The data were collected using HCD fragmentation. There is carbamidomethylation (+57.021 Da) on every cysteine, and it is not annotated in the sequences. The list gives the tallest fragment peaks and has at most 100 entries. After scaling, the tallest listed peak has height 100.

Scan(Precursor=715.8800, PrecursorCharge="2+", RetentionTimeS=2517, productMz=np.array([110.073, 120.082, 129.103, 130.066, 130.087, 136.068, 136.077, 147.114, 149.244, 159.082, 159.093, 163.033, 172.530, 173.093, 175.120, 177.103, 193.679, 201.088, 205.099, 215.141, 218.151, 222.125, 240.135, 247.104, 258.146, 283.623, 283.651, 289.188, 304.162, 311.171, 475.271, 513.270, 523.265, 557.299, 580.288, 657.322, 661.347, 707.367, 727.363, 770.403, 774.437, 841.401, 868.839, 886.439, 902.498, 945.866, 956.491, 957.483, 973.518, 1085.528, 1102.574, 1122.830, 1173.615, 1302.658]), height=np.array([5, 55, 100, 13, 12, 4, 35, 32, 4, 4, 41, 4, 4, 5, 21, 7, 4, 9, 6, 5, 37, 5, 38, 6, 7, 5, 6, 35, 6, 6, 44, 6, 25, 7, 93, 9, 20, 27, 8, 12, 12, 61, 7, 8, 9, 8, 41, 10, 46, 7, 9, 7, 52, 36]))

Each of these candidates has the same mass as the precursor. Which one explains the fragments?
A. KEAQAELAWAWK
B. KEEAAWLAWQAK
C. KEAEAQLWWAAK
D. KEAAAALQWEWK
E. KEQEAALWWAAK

Select C (KEAEAQLWWAAK). Match counts for b and y ions: 9 for A, 8 for B, 15 for C, 5 for D and 12 for E.

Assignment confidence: confident, 99%
Peaks accounted for:
129.103  y1-H2O
130.087  y1-NH3
147.114  y1
159.093  imm W
173.093  int EA-CO
201.088  int EA
218.151  y2
240.135  b2-H2O
258.146  b2
289.188  y3
311.171  b3-H2O
475.271  y4
657.322  b6
661.347  y5
707.367  p-NH3^2+
770.403  b7
774.437  y6
902.498  y7
956.491  b8
973.518  y8
1102.574  y9
1173.615  y10
1302.658  y11